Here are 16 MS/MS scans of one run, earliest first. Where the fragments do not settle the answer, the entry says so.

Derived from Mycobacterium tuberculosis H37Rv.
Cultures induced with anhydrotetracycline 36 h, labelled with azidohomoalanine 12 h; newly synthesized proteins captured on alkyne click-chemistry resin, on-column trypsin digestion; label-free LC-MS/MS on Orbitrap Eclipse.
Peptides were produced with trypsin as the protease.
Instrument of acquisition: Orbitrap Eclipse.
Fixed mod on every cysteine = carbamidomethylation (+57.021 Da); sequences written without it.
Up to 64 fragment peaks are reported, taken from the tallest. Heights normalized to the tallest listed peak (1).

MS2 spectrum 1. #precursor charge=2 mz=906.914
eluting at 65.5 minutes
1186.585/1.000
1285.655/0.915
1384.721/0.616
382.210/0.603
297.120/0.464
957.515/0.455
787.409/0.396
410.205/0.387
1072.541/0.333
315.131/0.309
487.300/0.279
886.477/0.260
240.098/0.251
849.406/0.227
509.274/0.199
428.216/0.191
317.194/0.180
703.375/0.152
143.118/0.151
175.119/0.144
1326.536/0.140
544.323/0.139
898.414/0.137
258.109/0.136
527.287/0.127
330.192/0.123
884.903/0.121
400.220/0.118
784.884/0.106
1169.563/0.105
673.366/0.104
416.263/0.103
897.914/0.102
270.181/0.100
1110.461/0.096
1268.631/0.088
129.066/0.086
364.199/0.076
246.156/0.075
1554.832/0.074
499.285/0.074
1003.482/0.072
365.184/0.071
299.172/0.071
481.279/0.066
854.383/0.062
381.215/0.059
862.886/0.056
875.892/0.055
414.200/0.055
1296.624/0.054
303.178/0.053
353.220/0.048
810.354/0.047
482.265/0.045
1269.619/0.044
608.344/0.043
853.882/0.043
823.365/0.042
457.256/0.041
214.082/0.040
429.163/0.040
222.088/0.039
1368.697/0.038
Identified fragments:
y1 175.12
y3 303.18
y4 416.26
y5 487.30
y7 703.38
y11 1003.48
y16++ 784.88
y17++ 849.41
b7 810.35
b11 1110.46
b13 1326.54
b4-H2O 429.16
precursor-H2O++ 897.91
precursor-H2O++ isotope 898.41
Peptide: DETTIVEGAGDTDAIAGR and a sodium ion in place of a proton (+21.982 Da), position not fixed by the fragments (about even)

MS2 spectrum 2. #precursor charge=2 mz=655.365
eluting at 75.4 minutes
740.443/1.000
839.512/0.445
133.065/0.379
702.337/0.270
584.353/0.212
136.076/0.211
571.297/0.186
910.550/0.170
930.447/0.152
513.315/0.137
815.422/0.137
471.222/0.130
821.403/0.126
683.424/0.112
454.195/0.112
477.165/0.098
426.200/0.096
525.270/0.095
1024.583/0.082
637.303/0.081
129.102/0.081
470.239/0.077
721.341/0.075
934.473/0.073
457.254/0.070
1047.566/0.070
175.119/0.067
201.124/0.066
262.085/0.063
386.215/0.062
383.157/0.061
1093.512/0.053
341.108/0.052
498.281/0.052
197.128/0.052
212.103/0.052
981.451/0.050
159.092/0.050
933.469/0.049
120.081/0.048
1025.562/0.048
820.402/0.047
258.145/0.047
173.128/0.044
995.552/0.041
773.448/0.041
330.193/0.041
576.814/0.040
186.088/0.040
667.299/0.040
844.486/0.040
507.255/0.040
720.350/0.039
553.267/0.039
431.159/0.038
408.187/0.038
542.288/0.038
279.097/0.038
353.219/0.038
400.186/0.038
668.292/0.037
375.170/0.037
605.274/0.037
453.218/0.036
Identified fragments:
y1 175.12
y5 513.32
y6 584.35
y7 683.42
y8 740.44
y9 839.51
y10 910.55
y11 1024.58
b4 400.19
b5 471.22
b4-NH3 383.16
b5-NH3 454.20
b6-NH3 553.27
a3 258.15
int(NA) 186.09
int(APIA) 353.22
Peptide: N[Deamidated]GLNAVGVAPIAGR (highly likely); alternatively NGLN[Deamidated]AVGVAPIAGR (less likely)
The doubt is over which residue is modified.

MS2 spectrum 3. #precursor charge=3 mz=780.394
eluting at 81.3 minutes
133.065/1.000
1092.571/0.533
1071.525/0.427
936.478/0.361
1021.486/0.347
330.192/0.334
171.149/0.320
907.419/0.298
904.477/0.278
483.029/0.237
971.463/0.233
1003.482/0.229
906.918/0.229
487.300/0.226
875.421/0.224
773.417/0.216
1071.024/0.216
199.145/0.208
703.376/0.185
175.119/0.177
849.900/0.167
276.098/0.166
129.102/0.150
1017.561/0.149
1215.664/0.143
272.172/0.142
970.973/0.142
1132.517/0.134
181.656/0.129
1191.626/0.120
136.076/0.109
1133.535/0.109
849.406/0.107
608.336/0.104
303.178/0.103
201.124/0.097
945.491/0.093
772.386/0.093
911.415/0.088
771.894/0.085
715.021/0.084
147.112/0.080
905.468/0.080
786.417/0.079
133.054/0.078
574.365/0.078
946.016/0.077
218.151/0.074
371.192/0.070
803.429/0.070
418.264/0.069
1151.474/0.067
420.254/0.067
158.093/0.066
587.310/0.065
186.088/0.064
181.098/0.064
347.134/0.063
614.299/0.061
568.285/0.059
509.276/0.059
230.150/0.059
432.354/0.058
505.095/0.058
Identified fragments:
y1 175.12
y3 303.18
y5 487.30
y7 703.38
y9 875.42
y11 1003.48
y12 1132.52
y17++ 849.41
y18++ 906.92
y19++ 970.97
y20++ 1021.49
y21++ 1071.02
b2 199.15
y1-NH3 158.09
a2 171.15
int(GAG) 186.09
int(DAIA) 371.19
y18++ isotope 907.42
y21++ isotope 1071.53
Peptide: VVVTKDETTIVEGAGDTDAIAGR and a sodium ion in place of a proton (+21.982 Da), position not fixed by the fragments (highly likely)

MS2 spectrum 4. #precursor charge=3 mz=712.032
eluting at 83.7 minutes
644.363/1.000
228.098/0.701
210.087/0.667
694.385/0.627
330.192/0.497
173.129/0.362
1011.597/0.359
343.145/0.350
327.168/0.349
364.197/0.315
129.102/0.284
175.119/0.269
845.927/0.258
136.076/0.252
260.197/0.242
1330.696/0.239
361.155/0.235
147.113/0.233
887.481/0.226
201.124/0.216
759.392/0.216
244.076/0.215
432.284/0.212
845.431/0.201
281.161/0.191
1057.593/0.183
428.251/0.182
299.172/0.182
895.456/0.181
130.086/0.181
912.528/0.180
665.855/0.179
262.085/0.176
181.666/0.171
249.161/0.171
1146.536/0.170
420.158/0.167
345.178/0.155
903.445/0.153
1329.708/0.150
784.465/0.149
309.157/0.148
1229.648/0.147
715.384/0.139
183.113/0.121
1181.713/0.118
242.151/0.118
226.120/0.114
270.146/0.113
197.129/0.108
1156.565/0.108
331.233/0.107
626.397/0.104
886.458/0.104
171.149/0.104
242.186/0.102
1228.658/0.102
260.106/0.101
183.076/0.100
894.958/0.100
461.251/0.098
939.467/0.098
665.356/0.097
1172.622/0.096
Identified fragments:
y1 147.11
y2 260.20
y3 331.23
y4 432.28
y6 644.36
y7 759.39
y8 887.48
y10 1057.59
y11 1172.62
y12 1229.65
y13 1330.70
y13++ 665.86
y14++ 715.38
y16++ 845.93
y17++ 895.46
b4 345.18
y1-H2O 129.10
y1-NH3 130.09
y2-H2O 242.19
y17-H2O++ 886.46
b3-H2O 228.10
b4-H2O 327.17
int(VCT-H2O) 343.15
int(VCT) 361.16
Peptide: GSTVVCTVTGN[Deamidated]GLKDPDTALK (almost certain)

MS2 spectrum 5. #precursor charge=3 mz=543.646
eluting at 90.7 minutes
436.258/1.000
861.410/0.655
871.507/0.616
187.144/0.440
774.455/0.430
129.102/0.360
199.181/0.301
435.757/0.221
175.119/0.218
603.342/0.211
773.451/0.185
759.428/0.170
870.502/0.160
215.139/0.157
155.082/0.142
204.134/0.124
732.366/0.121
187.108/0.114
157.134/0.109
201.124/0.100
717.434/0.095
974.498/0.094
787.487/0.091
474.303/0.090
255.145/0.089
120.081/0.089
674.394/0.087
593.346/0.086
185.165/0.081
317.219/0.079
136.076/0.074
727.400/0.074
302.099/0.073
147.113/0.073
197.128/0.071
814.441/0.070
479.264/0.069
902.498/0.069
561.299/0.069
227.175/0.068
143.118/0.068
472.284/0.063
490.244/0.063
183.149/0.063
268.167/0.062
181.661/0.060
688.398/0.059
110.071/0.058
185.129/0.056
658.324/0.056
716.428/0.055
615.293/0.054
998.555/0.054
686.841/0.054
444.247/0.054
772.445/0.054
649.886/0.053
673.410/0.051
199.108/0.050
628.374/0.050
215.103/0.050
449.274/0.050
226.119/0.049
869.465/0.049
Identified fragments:
y1 147.11
y2 204.13
y3 317.22
y7 772.45
y11++ 593.35
y12++ 649.89
b4 444.25
y1-H2O 129.10
y2-NH3 187.11
Peptide: SDKLN[Deamidated]GLKENVIIGK (about even); alternatively SDKLNGLKEN[Deamidated]VIIGK (less likely)
The doubt is over which residue is modified.

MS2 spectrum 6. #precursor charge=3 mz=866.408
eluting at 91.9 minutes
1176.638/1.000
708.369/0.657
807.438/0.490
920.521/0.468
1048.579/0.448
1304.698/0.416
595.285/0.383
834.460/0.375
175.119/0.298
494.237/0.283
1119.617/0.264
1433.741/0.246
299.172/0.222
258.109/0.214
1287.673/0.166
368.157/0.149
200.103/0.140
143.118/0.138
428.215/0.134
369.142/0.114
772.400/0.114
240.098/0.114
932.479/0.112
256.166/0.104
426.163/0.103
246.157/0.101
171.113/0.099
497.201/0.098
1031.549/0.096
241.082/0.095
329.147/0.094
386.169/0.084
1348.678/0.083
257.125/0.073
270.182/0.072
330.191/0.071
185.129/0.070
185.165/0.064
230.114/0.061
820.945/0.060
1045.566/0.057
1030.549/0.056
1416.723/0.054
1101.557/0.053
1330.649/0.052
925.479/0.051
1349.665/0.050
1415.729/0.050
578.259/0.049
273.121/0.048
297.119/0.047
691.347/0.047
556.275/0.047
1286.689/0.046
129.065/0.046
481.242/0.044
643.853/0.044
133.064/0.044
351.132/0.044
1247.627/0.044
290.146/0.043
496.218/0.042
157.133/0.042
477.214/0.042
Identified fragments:
y1 175.12
y2 246.16
b2 200.10
b6 556.28
b7-H2O 595.29
Peptide: QALGDAGGASGSTSMANM[Oxidation]LGIDDTIAR with an M+1 precursor (less likely); alternatively QALGDAGGASGSTSM[Oxidation]ANMLGIDDTIAR with an M+1 precursor (less likely)
The doubt is over which residue is modified.

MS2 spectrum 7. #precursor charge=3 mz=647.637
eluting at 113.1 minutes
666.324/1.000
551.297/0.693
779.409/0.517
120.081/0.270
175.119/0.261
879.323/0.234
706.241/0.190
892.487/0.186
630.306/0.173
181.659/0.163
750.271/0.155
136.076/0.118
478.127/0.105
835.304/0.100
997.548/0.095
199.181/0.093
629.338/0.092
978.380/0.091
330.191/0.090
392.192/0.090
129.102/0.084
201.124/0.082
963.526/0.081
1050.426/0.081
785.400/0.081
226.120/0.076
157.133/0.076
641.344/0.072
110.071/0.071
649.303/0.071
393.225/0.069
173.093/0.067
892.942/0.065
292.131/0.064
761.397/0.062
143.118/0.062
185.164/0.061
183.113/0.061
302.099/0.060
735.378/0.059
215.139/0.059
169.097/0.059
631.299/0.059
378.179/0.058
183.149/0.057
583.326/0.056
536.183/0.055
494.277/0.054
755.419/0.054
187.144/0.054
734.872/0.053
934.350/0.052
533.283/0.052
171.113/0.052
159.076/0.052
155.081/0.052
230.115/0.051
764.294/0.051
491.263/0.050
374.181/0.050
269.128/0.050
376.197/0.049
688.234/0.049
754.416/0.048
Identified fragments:
y1 175.12
y3 393.23
y4 494.28
y5 551.30
y6 666.32
y7 779.41
y8 892.49
y9 963.53
b3 269.13
b7 750.27
b8 879.32
b9 978.38
y3-NH3 376.20
y5-H2O 533.28
y6-NH3 649.30
y7-H2O 761.40
int(VA-CO) 143.12
int(GT) 159.08
int(VA) 171.11
int(TV-H2O) 183.11
int(TV) 201.12
F immonium 120.08
Peptide: GNPTVEVEVALIDGTFAR plus an iron(III) ion in place of three protons (+52.911 Da), site not determined (highly likely)

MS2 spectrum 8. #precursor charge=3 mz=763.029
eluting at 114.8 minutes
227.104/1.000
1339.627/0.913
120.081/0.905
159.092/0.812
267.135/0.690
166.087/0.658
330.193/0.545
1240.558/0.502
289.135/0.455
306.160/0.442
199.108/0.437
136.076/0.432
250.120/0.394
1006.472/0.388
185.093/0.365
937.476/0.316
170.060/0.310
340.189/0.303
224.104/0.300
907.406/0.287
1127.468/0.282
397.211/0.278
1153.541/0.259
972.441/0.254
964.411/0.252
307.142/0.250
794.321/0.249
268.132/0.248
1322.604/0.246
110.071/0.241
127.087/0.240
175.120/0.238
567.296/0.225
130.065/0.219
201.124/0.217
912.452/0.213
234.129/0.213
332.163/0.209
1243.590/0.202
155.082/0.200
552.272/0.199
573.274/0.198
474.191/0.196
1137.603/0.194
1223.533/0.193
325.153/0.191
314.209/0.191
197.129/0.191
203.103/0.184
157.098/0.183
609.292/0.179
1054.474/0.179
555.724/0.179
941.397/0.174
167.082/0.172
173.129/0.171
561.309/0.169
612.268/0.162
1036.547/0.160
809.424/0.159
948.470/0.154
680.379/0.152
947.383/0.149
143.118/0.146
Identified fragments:
y1 166.09
y2 267.14
y5 552.27
y6 609.29
y9 948.47
b7 964.41
b8 1127.47
b9 1240.56
b10 1339.63
b7-NH3 947.38
b7-NH3++ 474.19
b8-NH3++ 555.72
b9-NH3 1223.53
b9-NH3++ 612.27
b10-NH3 1322.60
a2 306.16
int(GP-CO) 127.09
int(GP) 155.08
int(PS-CO) 157.10
int(PS-H2O) 167.08
int(PS) 185.09
int(VP) 197.13
int(PE-CO) 199.11
int(TT) 203.10
int(PE) 227.10
int(PEI) 340.19
int(PEIG) 397.21
H immonium 110.07
F immonium 120.08
Y immonium 136.08
W immonium 159.09
Peptide: WFDTNYHYLVPEIGPSTTF (highly likely)

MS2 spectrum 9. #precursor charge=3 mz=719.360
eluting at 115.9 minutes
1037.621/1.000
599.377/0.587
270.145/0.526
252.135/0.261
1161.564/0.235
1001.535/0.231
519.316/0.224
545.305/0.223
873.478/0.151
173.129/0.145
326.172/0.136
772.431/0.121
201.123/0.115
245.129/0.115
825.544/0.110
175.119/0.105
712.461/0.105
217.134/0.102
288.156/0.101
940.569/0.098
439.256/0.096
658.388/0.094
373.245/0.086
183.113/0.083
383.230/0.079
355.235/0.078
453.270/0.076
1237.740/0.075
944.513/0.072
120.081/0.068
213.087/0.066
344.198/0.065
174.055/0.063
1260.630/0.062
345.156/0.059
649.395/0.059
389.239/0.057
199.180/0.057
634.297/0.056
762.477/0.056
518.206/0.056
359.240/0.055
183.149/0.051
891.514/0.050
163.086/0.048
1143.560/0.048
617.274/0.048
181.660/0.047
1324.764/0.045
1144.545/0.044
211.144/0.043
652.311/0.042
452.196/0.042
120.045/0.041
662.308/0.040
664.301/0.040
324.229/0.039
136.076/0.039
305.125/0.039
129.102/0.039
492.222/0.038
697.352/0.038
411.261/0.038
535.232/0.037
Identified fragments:
y1 175.12
y3 359.24
y5 545.31
y6 658.39
y7 772.43
y8 873.48
y9 944.51
y10 1001.54
y11 1161.56
y12 1260.63
b2 305.13
b3 452.20
b5 652.31
y11-H2O 1143.56
y11-NH3 1144.55
b4-H2O 535.23
b5-H2O 634.30
a1 163.09
int(VPF) 344.20
F immonium 120.08
Peptide: W[Trp->Kynurenin]NFTVPFVCGATNLGEALR (highly likely)

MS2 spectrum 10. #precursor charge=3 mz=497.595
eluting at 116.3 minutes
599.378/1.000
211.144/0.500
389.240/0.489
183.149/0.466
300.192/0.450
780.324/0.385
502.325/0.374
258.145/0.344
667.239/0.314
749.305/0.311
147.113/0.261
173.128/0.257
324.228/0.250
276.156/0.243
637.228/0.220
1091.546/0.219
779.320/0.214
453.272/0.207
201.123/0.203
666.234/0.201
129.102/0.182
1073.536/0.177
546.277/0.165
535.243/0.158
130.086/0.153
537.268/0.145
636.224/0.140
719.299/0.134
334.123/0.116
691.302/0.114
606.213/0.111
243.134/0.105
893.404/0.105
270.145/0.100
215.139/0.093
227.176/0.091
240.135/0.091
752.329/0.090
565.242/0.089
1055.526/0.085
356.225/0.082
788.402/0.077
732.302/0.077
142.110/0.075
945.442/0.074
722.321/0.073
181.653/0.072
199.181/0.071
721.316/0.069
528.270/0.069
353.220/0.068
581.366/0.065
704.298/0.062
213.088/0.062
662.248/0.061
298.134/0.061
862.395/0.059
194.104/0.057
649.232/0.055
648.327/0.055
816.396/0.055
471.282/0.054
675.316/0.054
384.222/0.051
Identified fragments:
y1 147.11
y2 276.16
y3 389.24
y4 502.33
y5 599.38
y5++ 300.19
b2 201.12
b6 666.23
b7 779.32
y1-H2O 129.10
y1-NH3 130.09
y2-H2O 258.15
y5-H2O 581.37
b3-H2O 270.15
a2 173.13
int(LP-CO) 183.15
int(LL-CO) 199.18
int(LP) 211.14
int(LE-CO) 215.14
int(LL) 227.18
int(LE) 243.13
int(LLP) 324.23
int(PLLE) 453.27
Peptide: ISSLPDLLPLLEK, carrying an iron(III) ion in place of three protons (+52.911 Da) at an undetermined site (highly likely)

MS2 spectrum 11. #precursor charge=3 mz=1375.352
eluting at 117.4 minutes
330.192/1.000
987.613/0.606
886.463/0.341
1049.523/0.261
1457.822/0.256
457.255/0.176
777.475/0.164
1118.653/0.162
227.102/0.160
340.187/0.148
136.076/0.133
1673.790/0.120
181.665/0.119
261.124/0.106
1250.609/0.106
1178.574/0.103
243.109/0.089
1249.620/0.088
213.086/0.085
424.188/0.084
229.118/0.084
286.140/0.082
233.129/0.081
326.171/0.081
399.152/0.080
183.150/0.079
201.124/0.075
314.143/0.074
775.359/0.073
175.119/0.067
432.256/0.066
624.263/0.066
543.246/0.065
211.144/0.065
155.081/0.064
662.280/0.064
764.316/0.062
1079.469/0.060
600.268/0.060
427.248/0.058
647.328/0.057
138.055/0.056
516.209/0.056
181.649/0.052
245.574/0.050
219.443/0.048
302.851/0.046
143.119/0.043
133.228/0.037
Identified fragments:
y1 175.12
y7 777.48
y9 987.61
y10 1118.65
y13 1457.82
b2 229.12
b3 286.14
b6 543.25
a2 201.12
int(DPL) 326.17
int(PEL) 340.19
Y immonium 136.08
Peptide: VEGAADPLDSQGAGDQGLM[Oxidation]FGYAINATPELMPLPIALAHR with an M+1 precursor (about even)

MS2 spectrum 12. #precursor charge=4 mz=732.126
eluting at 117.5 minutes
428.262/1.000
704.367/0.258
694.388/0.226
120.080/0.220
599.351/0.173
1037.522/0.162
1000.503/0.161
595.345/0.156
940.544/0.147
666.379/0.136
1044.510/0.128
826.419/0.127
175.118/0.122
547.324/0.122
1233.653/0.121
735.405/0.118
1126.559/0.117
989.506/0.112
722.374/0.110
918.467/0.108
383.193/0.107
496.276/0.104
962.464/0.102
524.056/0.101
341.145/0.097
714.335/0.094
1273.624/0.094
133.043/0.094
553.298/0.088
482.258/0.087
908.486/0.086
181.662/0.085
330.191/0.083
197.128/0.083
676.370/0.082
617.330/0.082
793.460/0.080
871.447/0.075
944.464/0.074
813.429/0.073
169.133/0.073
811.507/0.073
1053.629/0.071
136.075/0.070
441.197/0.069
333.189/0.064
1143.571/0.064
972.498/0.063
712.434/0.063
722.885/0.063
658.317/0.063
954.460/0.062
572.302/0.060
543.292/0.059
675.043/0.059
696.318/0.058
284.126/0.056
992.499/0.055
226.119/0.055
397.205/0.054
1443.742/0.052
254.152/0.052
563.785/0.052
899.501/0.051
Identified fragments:
y1 175.12
y4 428.26
y5 543.29
y6 658.32
y8 918.47
y9 989.51
y10 1126.56
y10++ 563.79
y11 1273.62
y13 1443.74
y13++ 722.37
y16++ 871.45
y20++ 1000.50
b4 397.21
b5 496.28
b6 595.35
b7 666.38
b8 826.42
y9-NH3 972.50
int(PGV) 254.15
int(PDA) 284.13
int(PDAV) 383.19
int(LDDP) 441.20
int(PDAVV) 482.26
int(PDAVVA) 553.30
F immonium 120.08
C(cam) immonium 133.04
Peptide: LPDAVVACVGGGSNAIGIFHAFLDDPGVR with an M+1 precursor (almost certain)

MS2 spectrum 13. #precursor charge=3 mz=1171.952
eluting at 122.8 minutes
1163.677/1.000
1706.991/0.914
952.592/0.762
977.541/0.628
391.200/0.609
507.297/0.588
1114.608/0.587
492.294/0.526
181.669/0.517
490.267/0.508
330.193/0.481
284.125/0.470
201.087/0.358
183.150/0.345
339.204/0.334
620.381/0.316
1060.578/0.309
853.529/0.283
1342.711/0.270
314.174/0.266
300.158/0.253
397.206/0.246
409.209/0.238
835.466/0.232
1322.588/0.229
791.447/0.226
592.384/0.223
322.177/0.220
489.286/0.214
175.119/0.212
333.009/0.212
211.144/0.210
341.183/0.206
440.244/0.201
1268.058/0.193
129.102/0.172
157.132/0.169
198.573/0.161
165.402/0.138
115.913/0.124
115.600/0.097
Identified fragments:
y1 175.12
y4 492.29
y7 791.45
y9 977.54
y10 1114.61
y12 1342.71
b2 201.09
b3 314.17
int(PAD) 284.13
int(IAD) 300.16
int(PDK) 341.18
int(PADL) 397.21
Peptide: EAIADLGGNPDKVNPLAPADLVIDHSVIADLFGR with an M+1 precursor (about even)

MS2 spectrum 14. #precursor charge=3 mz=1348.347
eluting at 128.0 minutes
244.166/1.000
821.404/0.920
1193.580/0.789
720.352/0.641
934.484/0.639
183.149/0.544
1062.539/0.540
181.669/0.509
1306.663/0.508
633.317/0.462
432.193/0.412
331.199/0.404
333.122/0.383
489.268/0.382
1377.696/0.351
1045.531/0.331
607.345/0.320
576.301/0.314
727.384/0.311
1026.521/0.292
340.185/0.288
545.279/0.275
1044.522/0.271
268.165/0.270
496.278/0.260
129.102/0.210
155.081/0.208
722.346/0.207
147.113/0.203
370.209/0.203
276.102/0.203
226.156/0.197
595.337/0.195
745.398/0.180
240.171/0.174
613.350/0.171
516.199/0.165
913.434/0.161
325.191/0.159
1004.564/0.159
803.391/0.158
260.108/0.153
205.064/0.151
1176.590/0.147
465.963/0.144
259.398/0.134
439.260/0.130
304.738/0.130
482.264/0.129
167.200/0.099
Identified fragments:
y1 147.11
y2 244.17
y3 331.20
y5 489.27
y6 576.30
y7 633.32
y8 720.35
y9 821.40
y10 934.48
y11 1062.54
y12 1193.58
y13 1306.66
y14 1377.70
b2 205.06
b3 333.12
b4 432.19
b5 545.28
b7 745.40
b10 1044.52
y1-H2O 129.10
y2-H2O 226.16
y4-H2O 370.21
y9-H2O 803.39
y11-NH3 1045.53
b7-H2O 727.38
b9-H2O 913.43
b10-H2O 1026.52
int(GP) 155.08
int(MQ) 260.11
int(PIG) 268.17
int(M[Oxidation]Q) 276.10
int(PIE) 340.19
int(PIEVG) 496.28
int(PIGPIE) 607.35
Peptide: GM[Oxidation]QVLTVADLLASDPIGPIEVGEDDLALMQLTSGSTGSPK with an M+1 precursor (highly likely)

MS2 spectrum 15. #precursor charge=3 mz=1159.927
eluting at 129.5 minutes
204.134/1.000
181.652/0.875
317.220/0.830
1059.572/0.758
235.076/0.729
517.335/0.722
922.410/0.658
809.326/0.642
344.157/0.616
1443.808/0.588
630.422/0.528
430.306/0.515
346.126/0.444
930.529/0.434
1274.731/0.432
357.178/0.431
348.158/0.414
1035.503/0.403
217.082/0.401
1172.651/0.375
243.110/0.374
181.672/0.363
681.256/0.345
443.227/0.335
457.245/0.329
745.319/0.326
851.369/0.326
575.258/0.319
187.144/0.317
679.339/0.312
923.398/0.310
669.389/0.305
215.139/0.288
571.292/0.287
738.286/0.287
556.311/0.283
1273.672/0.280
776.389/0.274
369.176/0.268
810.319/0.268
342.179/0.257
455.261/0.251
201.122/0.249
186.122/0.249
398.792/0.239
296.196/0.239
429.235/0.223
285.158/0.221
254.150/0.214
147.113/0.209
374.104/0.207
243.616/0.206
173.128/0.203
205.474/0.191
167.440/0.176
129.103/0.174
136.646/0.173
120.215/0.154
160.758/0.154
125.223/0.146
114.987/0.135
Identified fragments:
y1 147.11
y2 204.13
y3 317.22
y4 430.31
y5 517.34
y6 630.42
y9 930.53
y10 1059.57
y11 1172.65
y14 1443.81
b2 235.08
b3 348.16
b6 738.29
b7 809.33
b8 922.41
b9 1035.50
y1-H2O 129.10
y9-NH3++ 457.25
b7-CH4SO 745.32
int(LT-CO) 187.14
int(LT) 215.14
int(SE) 217.08
int(GGQ) 243.11
int(GQV) 285.16
int(GGQV) 342.18
int(TGGQ) 344.16
int(SEE) 346.13
int(LQD) 357.18
int(VISE) 429.24
Peptide: AM[Dioxidation]LQDM[Oxidation]AILTGGQVISEEVGLTLENADLSLLGK (highly likely)

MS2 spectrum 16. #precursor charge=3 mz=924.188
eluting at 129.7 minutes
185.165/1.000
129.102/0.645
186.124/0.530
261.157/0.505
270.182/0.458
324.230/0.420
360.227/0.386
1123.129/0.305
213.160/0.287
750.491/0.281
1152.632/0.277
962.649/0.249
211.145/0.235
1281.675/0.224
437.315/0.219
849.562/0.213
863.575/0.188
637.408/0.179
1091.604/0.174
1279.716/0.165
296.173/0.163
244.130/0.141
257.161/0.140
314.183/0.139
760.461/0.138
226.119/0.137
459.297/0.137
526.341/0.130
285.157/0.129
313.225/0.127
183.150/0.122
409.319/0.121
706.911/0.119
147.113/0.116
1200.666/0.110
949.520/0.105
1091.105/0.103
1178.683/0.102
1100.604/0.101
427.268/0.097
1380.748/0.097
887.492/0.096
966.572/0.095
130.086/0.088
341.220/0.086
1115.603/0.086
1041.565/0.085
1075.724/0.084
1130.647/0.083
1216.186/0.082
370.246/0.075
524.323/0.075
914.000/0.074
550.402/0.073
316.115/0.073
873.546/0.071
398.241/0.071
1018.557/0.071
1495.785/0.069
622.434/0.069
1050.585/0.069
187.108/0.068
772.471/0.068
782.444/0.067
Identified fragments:
y1 147.11
y2 261.16
y3 360.23
y4 459.30
y7 760.46
y8 873.55
y11 1152.63
y12 1281.68
y13 1380.75
y14 1495.79
y21++ 1123.13
y25++ 1279.72
b2 213.16
b3 270.18
b4 341.22
b5 398.24
b6 526.34
b9 849.56
b10 962.65
b11 1075.72
b18++ 914.00
b19++ 949.52
y1-H2O 129.10
y1-NH3 130.09
y2-NH3 244.13
b22-H2O++ 1091.11
b22-NH3++ 1091.60
a2 185.17
a4 313.23
a5 370.25
int(PL-CO) 183.15
int(GK) 186.12
int(PL) 211.15
int(AGK) 257.16
int(GAGK) 314.18
int(AED) 316.12
int(PLL) 324.23
int(PLLI) 437.32
int(PLLII) 550.40
Peptide: VIGAGKPLLIIAEDVEGEALSTLVVNK + a sodium ion in place of a proton (+21.982 Da) (site open) (highly likely)